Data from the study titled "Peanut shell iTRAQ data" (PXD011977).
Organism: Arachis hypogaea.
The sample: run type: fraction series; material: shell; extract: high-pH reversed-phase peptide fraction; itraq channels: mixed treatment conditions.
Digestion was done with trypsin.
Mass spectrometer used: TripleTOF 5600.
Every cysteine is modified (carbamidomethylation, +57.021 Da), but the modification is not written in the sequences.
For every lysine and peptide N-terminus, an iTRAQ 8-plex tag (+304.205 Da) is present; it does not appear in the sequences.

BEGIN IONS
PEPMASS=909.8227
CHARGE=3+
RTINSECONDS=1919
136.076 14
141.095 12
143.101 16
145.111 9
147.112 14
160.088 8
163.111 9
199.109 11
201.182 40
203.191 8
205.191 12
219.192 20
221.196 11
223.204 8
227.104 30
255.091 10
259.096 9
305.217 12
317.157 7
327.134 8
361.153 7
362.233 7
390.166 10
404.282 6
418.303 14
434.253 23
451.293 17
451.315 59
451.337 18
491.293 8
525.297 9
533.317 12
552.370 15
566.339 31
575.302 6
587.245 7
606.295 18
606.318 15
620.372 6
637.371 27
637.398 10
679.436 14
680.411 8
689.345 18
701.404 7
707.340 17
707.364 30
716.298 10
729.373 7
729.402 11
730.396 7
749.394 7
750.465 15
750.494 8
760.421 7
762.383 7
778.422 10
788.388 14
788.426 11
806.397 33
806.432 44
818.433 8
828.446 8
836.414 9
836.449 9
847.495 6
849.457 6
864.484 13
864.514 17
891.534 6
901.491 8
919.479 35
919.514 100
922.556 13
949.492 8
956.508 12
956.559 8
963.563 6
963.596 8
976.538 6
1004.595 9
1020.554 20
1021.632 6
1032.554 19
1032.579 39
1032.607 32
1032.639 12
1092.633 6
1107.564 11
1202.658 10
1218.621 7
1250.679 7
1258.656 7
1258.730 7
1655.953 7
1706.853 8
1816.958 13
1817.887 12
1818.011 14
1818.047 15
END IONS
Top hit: LDSESLASLEDNQVELQTK
How sure: very high, 99%
Close rivals: none
Modified residues: only the fixed ones
Chemical formula: C102[13C]14H195N29[15N]2O43
Theoretical neutral mass: 2726.4435 Da
Precursor error: +1.0 ppm
Bond coverage: 11 of 18
Neutral mass: 2726.446 Da
Fragment ions:
451.315: y1
552.370: y2
680.411: y3
922.556: y5
1021.632: y6
418.303: b1
533.317: b2
749.394: b4
836.414: b5
1020.554: b7
1107.564: b8
1706.853: b13
1004.595: y6-17
566.339: y7-18^2
818.433: b5-18
1202.658: b9-18